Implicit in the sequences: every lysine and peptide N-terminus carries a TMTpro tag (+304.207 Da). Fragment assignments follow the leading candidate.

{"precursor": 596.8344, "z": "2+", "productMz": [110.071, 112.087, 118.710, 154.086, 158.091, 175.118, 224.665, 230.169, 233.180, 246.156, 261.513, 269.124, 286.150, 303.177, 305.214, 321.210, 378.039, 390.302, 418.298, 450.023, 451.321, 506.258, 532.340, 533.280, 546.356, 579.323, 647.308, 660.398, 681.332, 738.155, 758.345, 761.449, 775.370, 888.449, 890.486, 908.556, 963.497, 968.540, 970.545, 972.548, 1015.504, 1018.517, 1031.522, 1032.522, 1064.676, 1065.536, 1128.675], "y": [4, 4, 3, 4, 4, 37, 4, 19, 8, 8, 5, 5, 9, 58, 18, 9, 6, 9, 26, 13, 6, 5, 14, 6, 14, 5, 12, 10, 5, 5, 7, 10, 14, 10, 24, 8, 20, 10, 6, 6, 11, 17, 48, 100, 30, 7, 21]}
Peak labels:
m/z 175.118: y(1) +R
m/z 303.177: y(2) +Q
m/z 647.308: y(6)
m/z 775.370: y(7) +Q
m/z 418.298: b(1) +L
m/z 546.356: b(2) +Q
m/z 660.398: b(4) +GG
m/z 761.449: b(5) +T
m/z 890.486: b(6) +E
m/z 158.091: y(1)-NH3
m/z 286.150: y(2)-NH3
m/z 758.345: y(7)-NH3
m/z 390.302: a(1)
m/z 112.087: Imm-R-NH3
m/z 305.214: whole tag
Peptide: LQGGTEQR
Assignment confidence: 0.99
Modified residues: only the fixed ones
Mass error: +0.8 ppm
Explained intensity: 37%
Bond coverage: 6 of 7
Species: Mus musculus
Neutral mass: 1191.654 Da
Order taken from the database: none

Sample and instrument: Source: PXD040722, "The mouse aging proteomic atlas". The analysed material came from Mus musculus. Conditions of this sample: strain: C57BL/6J; genotype: wild type; mixed in run: ages 6, 15, 24 and 30 months. Proteolysis was carried out with trypsin. The mass spectrometer was Orbitrap Fusion Lumos.